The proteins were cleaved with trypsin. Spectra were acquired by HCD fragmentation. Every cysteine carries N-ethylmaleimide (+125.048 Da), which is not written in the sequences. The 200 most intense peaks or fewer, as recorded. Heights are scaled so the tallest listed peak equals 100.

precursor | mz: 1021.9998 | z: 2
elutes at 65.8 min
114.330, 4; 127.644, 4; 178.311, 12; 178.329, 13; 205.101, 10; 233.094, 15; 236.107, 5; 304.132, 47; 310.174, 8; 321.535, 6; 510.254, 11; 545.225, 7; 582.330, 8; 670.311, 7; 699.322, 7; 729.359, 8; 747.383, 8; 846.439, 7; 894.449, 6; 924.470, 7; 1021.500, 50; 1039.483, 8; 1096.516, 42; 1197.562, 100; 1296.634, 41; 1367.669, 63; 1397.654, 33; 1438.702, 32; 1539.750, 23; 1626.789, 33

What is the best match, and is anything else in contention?
TMAISTAAVTGDEATLAEYK
Probability correct: 0.99

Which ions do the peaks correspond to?
310.174 -> y2+; 510.254 -> y4+; 924.470 -> y8+; 1039.483 -> y9+; 1096.516 -> y10+; 1197.562 -> y11+; 1296.634 -> y12+; 1367.669 -> y13+; 1438.702 -> y14+; 1539.750 -> y15+; 1626.789 -> y16+; 233.094 -> b2+; 304.132 -> b3+; 846.439 -> b9+; 729.359 -> b8-H2O+; 205.101 -> a2+

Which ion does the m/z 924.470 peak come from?
Identity of m/z 924.470: y8+ - the last 8 residues (EATLAEYK), charge 1+.

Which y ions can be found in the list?
y2, y4, y8, y9, y10, y11, y12, y13, y14, y15 and y16.

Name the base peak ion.
The ion y11+ gives the peak at m/z 1197.562; it corresponds to the last 11 residues (TGDEATLAEYK), charge 1+.